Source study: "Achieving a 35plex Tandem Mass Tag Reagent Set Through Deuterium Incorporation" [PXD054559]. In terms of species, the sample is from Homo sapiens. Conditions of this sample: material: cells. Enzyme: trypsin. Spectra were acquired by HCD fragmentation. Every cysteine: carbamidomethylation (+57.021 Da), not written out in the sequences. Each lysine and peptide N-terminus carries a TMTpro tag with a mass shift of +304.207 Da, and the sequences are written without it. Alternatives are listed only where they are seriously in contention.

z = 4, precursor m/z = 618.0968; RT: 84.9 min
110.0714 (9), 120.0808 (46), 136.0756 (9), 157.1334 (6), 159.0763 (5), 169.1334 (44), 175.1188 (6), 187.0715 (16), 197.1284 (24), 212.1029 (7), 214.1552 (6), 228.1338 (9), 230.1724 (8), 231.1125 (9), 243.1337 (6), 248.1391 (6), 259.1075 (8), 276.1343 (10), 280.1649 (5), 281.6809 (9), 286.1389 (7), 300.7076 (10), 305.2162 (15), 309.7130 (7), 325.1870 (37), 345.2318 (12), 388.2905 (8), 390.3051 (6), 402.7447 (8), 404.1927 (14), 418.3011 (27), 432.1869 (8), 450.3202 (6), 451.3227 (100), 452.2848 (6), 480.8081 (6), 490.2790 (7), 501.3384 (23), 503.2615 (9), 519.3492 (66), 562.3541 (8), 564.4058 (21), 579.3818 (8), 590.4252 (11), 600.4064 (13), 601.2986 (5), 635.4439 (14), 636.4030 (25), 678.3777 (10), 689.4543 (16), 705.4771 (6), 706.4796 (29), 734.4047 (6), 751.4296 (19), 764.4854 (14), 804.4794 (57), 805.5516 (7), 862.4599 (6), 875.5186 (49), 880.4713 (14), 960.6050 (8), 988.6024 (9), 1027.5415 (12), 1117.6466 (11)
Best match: LTVADALEPVQFEDGQK isolated at M+1
Match probability: 90%
Modified residues: only the fixed ones
Elemental formula: C98[13C]14H180N22[15N]4O35
Calculated monoisotopic mass: 2467.3456 Da
Backbone bonds with an ion: 13 of 16
Order not fixed by the main ion series: V3-A4, P9-Q11
Ion assignments:
120.0808: Imm-F
159.0763: int. AD-CO
169.1334: int. PV-CO
187.0715: int. AD
197.1284: int. PV
228.1338: int. VQ
243.1337: int. LE
248.1391: int. QF-CO
276.1343: int. QF
281.6809: y2-NH3^2+
286.1389: int. VAD
305.2162: intact tag
325.1870: int. PVQ
390.3051: a1
418.3011: b1
451.3227: y1
501.3384: b2-H2O
519.3492: b2
562.3541: y2-NH3
579.3818: y2
590.4252: a3
600.4064: b3-H2O
601.2986: int. PVQFE
636.4030: y3
689.4543: b4
734.4047: y4-NH3
751.4296: y4
804.4794: b5
862.4599: y5-H2O
875.5186: b6
880.4713: y5
960.6050: a7
988.6024: b7
1027.5415: y6
1117.6466: b8